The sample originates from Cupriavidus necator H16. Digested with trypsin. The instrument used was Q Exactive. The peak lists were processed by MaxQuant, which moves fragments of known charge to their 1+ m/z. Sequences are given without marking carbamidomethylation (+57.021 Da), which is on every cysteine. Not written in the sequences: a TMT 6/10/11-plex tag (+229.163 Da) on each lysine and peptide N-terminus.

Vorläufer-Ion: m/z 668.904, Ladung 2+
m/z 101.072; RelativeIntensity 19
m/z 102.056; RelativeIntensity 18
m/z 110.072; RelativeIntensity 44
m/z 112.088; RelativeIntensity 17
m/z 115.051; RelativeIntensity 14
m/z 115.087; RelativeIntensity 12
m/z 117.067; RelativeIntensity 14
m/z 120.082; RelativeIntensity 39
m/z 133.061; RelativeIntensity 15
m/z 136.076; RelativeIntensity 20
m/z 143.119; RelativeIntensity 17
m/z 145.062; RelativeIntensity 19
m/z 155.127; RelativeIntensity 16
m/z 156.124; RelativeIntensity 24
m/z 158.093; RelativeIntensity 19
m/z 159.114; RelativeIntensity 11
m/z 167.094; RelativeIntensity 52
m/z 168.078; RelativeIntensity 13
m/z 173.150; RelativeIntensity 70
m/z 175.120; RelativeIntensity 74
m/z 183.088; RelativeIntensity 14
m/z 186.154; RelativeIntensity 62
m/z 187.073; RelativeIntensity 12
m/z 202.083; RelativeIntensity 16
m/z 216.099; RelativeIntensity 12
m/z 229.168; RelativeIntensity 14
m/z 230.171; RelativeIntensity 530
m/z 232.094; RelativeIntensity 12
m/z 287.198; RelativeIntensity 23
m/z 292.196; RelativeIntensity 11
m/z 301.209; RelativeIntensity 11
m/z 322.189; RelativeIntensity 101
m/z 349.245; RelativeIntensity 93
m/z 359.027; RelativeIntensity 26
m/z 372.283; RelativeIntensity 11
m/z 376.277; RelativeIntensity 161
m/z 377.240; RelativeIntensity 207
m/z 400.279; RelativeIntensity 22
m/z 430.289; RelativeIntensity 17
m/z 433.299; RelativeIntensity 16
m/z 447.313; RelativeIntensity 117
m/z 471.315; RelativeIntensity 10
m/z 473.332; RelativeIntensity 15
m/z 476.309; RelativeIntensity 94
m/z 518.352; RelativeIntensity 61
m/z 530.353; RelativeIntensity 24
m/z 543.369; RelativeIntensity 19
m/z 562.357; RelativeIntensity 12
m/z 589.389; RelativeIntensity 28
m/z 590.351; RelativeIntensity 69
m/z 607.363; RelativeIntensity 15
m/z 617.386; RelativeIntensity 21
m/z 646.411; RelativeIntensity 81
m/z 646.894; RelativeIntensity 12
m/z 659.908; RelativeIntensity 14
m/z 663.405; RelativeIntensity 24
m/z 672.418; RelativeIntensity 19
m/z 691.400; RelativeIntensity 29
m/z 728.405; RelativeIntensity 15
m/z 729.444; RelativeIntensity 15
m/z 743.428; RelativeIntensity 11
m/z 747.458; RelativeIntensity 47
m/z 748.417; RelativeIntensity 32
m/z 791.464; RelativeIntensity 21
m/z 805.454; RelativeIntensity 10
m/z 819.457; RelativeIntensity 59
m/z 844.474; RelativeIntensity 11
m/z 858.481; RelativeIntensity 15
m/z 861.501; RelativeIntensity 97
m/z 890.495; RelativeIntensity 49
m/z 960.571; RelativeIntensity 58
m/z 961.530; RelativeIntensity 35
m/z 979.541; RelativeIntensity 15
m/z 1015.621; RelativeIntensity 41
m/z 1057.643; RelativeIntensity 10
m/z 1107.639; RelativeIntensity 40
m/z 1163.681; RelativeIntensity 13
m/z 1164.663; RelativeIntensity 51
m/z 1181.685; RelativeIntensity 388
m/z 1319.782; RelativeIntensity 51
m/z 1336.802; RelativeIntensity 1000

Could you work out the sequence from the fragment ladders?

The precursor ion at m/z 668.904 carries charge 2+, so its neutral mass is 1335.793 Da.

Reading from the C-terminal end, the y series starts at water plus a proton (19.018):
y1 376.277: +357.259 = K(+229.16)
y2 447.313: +71.036 = A
y3 518.352: +71.039 = A
y4 589.389: +71.037 = A
y5 646.411: +57.022 = G
y6 747.458: +101.047 = T
y7 861.501: +114.043 = N
y8 960.571: +99.070 = V
Gap from the last y ion to MH+: 376.23 = F with the terminal +229.16

b ladder, read from the N-terminal end, beginning with a proton (1.007):
b1 377.240: +376.233 = F with the terminal +229.16
b2 476.309: +99.069 = V
b3 590.351: +114.042 = N
b4 691.400: +101.049 = T
b5 748.417: +57.017 = G
b6 819.457: +71.040 = A
b7 890.495: +71.038 = A
b8 961.530: +71.035 = A
From: last b ion; to: whole peptide (MH+ - H2O); difference: 357.26 = K(+229.16)

This spectrum was matched to FVNTGAAAK, which has a computed mass of 1335.792 Da.

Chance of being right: 99%
Ion assignments: F immonium at 120.082 | intact tag at 230.171 | a1 at 349.245 | y1 at 376.277 | b1 at 377.240 | y2-17 at 430.289 | y2 at 447.313 | b2 at 476.309 | y3 at 518.352 | a3 at 562.357 | y4 at 589.389 | b3 at 590.351 | y5 at 646.411 | a4 at 663.405 | b4 at 691.400 | y6-18 at 729.444 | y6 at 747.458 | b5 at 748.417 | a6 at 791.464 | b6 at 819.457 | y7-17 at 844.474 | y7 at 861.501 | b7 at 890.495 | y8 at 960.571 | b8 at 961.530 | parent at 1336.802